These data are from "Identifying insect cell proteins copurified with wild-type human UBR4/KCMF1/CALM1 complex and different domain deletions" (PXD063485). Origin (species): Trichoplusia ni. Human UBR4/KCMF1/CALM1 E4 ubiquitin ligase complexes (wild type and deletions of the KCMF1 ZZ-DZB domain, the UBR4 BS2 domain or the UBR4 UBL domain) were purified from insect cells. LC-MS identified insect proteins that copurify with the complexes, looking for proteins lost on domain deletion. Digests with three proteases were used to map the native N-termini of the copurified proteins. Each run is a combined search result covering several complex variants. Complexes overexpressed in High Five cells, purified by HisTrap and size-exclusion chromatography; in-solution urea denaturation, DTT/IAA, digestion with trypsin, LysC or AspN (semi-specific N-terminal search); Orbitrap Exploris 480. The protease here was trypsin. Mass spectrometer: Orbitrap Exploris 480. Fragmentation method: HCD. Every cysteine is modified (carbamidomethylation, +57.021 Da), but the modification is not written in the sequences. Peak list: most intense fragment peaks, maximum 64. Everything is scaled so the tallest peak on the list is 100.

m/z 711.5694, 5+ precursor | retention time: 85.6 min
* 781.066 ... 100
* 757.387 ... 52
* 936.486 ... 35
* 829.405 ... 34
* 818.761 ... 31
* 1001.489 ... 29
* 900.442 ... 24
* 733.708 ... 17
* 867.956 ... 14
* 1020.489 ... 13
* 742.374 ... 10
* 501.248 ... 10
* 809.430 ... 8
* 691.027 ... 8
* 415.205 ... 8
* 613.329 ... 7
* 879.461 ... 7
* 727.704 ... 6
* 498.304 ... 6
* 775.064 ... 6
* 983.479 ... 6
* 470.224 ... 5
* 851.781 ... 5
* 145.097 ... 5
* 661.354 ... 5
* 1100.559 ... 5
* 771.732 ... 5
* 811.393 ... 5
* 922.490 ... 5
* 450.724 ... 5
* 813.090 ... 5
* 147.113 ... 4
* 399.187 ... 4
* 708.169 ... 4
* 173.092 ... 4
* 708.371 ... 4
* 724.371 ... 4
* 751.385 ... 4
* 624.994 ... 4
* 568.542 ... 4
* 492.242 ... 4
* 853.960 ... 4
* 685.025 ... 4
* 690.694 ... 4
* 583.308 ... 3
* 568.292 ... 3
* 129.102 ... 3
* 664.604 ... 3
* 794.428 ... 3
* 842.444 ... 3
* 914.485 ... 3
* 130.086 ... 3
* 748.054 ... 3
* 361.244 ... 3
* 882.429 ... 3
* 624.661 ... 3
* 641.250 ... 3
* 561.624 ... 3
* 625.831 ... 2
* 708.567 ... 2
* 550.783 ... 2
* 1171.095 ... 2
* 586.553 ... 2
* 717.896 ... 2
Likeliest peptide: YTLRSHFDGVRALAFHPTEAALVTASEDHTLK (99%)
Chemical formula: C159H245N45O48; Theoretical neutral mass: 3552.8114 Da; Precursor mass error: -0.2 ppm; Bonds covered: 17 of 31; Taxon: Trichoplusia ni; Order not shown by the fragments: Y1-D8, G9-A14, P17-T18, T30-L31
Explained peaks:
* 781.066 = b21^3+
* 757.387 = b20^3+
* 936.486 = b16^2+
* 829.405 = y7
* 818.761 = b22^3+
* 1001.489 = y9
* 900.442 = y8
* 733.708 = b19^3+
* 867.956 = b15^2+
* 1020.489 = b8
* 742.374 = y6
* 501.248 = y9^2+
* 691.027 = b18^3+ M+1
* 415.205 = y7^2+
* 613.329 = y5
* 498.304 = y4
* 983.479 = y9-18
* 470.224 = int(PTEAA)
* 851.781 = b23^3+
* 145.097 = int(TA-28)
* 1100.559 = y10
* 811.393 = y7-18
* 450.724 = y8^2+
* 147.113 = y1
* 399.187 = int(PTEA)
* 708.169 = precursor-17^5+
* 173.092 = int(TA)
* 708.371 = precursor-17^5+ M+1
* 624.994 = b16^3+ M+1
* 492.242 = y9-18^2+
* 690.694 = b18^3+
* 583.308 = int(PTEAAL)
* 129.102 = y1-18
* 794.428 = b14^2+
* 130.086 = y1-17
* 361.244 = y3
* 882.429 = y8-18
* 624.661 = b16^3+
* 561.624 = y16^3+
* 708.567 = precursor-17^5+ M+2
* 550.783 = y10^2+
* 1171.095 = b21^2+